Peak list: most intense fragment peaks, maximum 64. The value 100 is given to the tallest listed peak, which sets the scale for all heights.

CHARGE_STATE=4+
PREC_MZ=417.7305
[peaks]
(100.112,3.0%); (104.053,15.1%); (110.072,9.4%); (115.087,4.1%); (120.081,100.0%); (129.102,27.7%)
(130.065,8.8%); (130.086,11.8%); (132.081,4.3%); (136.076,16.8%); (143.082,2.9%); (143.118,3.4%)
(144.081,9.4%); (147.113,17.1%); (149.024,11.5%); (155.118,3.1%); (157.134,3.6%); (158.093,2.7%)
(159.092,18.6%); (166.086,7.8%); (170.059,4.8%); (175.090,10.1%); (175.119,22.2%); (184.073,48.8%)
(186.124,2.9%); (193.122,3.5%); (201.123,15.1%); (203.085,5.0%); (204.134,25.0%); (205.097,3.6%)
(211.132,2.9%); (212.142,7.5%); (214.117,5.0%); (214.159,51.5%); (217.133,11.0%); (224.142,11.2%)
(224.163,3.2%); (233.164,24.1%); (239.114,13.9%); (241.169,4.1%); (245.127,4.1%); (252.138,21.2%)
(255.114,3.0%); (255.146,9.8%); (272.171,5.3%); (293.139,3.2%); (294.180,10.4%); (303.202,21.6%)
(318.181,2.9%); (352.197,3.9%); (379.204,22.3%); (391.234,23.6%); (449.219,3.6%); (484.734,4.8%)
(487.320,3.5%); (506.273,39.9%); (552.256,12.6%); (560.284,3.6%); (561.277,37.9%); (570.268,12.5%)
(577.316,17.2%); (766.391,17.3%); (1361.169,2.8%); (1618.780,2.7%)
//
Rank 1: THLMSPVMAAAAAIVGK
Probability: 99%
Modifications: none; Theoretical neutral mass: 1666.8899 Da; Mass error: +1.8 ppm; Share of listed intensity explained: 25%; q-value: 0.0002; From protein: 3-isopropylmalate dehydratase (leu-2, Q7RZ87); Observed mass: 1666.893 Da; Order taken from the database: T1-H2, M4-S5, P6-V7, A13-I14
Interpreted peaks:
104.053: imm M
110.072: imm H
129.102: y1-H2O+
130.086: y1-NH3+
147.113: y1+
186.124: y2-H2O+
204.134: y2+
214.117: int. AAA
239.114: b2+
303.202: y3+
352.197: b3+
449.219: b8++
484.734: b9++
487.320: y5+
552.256: b5-H2O+
570.268: b5+
766.391: b7+

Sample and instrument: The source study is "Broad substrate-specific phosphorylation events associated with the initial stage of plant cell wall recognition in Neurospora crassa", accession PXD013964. Source organism: Neurospora crassa. Recorded for this sample: strain: FGSC 2489; genotype: wild type; medium: Vogel's salts, pre-grown on 2% sucrose; treatment: glucomannodextrins; dose: 2 mM; time: 2 minute. Proteins were digested with trypsin. Instrument: Q Exactive.